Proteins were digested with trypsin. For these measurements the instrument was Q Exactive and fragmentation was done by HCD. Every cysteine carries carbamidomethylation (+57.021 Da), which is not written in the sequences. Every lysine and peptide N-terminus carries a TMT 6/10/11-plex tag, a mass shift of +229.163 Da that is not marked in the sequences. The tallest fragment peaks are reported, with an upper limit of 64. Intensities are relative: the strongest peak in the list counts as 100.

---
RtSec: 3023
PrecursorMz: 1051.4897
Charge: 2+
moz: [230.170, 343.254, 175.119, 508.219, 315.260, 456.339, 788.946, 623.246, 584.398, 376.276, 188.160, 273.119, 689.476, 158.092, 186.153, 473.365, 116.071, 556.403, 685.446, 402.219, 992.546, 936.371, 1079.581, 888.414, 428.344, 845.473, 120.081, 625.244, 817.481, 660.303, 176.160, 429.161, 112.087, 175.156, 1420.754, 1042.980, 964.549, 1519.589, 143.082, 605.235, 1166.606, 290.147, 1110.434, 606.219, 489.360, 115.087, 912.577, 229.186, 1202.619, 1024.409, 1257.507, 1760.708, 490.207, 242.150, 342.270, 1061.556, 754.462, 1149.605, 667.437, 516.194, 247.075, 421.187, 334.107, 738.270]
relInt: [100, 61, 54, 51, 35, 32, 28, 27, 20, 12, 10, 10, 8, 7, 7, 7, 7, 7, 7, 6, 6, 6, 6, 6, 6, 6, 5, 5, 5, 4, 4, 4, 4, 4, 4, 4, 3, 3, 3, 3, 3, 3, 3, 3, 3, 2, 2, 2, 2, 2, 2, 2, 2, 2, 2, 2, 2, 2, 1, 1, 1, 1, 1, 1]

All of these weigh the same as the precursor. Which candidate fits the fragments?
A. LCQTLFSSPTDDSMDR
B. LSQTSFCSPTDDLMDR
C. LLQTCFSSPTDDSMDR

C

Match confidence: 99%
Assigned peaks: 112.087 Imm-R-NH3; 120.081 Imm-F; 158.092 y_1-NH3; 175.119 y_1; 230.170 intact tag; 242.150 internal LQ; 247.075 internal MD; 273.119 y_2-NH3; 290.147 y_2; 315.260 a_1; 334.107 internal DSM; 343.254 b_1; 421.187 y_3; 428.344 a_2; 429.161 internal PTDD; 456.339 b_2; 490.207 y_4-H2O; 508.219 y_4; 516.194 internal PTDDS; 556.403 a_3; 584.398 b_3; 605.235 y_5-H2O; 606.219 y_5-NH3; 623.246 y_5; 667.437 b_4-H2O; 685.446 b_4; 738.270 y_6; 817.481 a_5; 845.473 b_5; 936.371 y_8; 964.549 a_6; 992.546 b_6; 1042.980 precursor-NH3^2; 1079.581 b_7; 1110.434 y_10; 1166.606 b_8; 1257.507 y_11